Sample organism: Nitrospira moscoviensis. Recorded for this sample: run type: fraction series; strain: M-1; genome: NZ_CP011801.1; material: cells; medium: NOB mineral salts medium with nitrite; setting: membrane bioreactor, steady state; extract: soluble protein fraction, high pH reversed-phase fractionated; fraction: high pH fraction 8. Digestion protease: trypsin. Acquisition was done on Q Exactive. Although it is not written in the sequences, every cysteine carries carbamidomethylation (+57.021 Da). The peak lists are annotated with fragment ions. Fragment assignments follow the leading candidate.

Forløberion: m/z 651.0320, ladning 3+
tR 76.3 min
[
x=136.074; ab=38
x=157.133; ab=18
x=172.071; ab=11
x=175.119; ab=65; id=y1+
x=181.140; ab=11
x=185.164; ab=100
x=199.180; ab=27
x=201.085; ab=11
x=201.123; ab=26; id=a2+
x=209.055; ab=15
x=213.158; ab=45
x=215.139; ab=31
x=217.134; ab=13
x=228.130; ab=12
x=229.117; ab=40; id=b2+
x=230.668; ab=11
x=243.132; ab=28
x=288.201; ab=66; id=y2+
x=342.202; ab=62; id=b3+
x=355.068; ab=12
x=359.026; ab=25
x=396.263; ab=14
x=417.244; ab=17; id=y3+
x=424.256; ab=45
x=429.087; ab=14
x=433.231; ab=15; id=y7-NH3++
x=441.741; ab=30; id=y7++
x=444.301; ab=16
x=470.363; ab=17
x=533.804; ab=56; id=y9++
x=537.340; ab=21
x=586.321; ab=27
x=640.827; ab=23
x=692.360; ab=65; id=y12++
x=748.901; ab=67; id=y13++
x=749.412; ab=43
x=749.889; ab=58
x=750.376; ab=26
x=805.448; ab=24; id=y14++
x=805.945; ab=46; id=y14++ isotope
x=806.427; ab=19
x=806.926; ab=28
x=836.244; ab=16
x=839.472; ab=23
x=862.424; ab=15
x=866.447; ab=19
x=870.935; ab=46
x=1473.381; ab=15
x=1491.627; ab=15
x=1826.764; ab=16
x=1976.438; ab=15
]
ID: LDILLTTDALPPRDELR
P(correct): 99%
Could also be: none in contention
Modified residues: none
Monoisotopic mass: 1950.0786 Da
Mass error: -2.3 ppm
Explained intensity: 38%
Backbone bonds with an ion: 9 of 16
From protein: DUF3422 domain-containing protein (NITMOv2_3590, A0A0K2GH96)
Protein positions: 140-156
Organism: Nitrospira moscoviensis